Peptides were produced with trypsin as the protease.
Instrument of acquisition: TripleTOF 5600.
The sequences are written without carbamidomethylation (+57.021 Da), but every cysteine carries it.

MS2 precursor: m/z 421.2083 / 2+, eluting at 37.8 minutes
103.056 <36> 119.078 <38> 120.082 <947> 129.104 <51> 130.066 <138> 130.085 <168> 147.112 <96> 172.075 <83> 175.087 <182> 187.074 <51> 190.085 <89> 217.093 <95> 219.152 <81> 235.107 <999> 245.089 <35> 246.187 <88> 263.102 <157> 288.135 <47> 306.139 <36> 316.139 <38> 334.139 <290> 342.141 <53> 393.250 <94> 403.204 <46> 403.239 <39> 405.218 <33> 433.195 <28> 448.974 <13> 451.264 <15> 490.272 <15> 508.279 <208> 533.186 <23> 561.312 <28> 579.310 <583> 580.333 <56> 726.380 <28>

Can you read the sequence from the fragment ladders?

At charge 2+, a precursor m/z of 421.2083 gives a neutral mass of 840.402 Da.

y ions: C-terminus first, starting mass water plus a proton (19.018):
y1 147.112: +128.094 = K
y3 393.250: +246.138 = a gap that could be F + V
y4 508.279: +115.029 = D
y5 579.310: +71.031 = A
y6 726.380: +147.070 = F
The gap from the last y ion to the whole peptide (MH+) is 115.03, which corresponds to D

The b ladder begins at 1.007 (a proton) and is read from the N-terminus:
b2 263.102: +262.095 = a gap that could be D + F, or M + M
b3 334.139: +71.037 = A

Combined: DFAD<246.138>K. These steps give only the mass of each gap.

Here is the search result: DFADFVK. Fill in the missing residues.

The gap of 246.138 is FV, calculated 246.137.
Peptide mass: 840.402 Da (calculated).

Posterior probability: 98%
Peaks accounted for: immonium F at 120.082 | y1-NH3 at 130.085 | y1 at 147.112 | a2 at 235.107 | b2-H2O at 245.089 | b2 at 263.102 | b3 at 334.139 | y3 at 393.250 | y4 at 508.279 | y5 at 579.310 | y6 at 726.380